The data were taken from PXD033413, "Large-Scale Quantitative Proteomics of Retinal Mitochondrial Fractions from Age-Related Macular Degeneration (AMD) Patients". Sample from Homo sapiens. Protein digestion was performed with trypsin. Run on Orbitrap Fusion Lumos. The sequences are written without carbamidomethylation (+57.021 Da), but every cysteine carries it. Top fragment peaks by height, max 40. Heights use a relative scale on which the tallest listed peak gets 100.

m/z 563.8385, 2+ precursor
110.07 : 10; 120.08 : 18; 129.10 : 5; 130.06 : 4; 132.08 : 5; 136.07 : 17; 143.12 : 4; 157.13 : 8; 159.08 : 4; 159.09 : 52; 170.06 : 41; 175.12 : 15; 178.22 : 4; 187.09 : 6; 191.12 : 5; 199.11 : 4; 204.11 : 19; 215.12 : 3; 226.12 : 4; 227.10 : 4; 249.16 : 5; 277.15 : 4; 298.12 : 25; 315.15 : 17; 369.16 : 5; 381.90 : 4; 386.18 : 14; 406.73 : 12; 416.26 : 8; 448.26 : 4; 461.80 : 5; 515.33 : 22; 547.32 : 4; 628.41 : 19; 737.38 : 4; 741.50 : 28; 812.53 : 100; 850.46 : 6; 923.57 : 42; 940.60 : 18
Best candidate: WQALLVQIR
Reliability: 0.99
Calculated monoisotopic mass: 1125.6659 Da
Error: -3.0 ppm
Intensity explained: 63%
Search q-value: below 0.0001
Order not fixed by the main ion series: Q7-I8
Annotated peaks:
159.09,W immonium
175.12,y1
298.12,b2-NH3
315.15,b2
369.16,b3-NH3
386.18,b3
416.26,y3
515.33,y4
628.41,y5
741.50,y6
812.53,y7
923.57,y8-NH3
940.60,y8